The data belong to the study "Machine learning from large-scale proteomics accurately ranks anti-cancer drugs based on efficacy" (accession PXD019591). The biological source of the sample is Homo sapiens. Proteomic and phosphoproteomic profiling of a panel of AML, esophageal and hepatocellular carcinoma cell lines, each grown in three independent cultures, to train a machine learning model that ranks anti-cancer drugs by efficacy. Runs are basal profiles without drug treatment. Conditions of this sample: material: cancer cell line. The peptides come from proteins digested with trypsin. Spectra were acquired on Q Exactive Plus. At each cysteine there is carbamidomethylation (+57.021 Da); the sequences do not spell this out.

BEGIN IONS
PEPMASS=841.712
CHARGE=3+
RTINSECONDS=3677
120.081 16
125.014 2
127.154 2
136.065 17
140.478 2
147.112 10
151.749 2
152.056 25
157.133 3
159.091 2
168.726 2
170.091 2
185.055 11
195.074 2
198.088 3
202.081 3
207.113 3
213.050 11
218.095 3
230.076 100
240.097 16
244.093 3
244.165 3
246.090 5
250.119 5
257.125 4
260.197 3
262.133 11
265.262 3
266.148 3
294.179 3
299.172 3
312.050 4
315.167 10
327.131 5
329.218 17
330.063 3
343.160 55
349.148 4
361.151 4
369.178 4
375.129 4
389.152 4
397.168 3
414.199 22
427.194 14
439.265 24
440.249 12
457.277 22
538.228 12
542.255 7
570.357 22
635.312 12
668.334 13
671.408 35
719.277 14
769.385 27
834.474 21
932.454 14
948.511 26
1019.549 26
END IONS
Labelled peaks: 147.112 [y1], 260.197 [y2], 427.194 [y3], 668.334 [y5], 769.385 [y6], 932.454 [y7], 230.076 [b2], 343.160 [b3], 414.199 [b4], 542.255 [b5], 329.218 [y3-98], 457.277 [y4-98], 538.228 [y4-17], 570.357 [y5-98], 671.408 [y6-98], 834.474 [y7-98], 948.511 [y8-98], 1019.549 [y9-98], 213.050 [b2-17], 397.168 [b4-17], 202.081 [a2], 315.167 [a3], 218.095 [internal NM-28], 246.090 [internal NM], 257.125 [internal QQ], 299.172 [internal NLA], 349.148 [internal SFN], 120.081 [Imm-F]
Candidates, best first:
- DNLAQQSFNMEQANYTIQS(+79.97)LK (0.99)
Modified residues: phosphorylation on S19
Bonds covered: 10 of 20
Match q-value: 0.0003
Protein's organism: Homo sapiens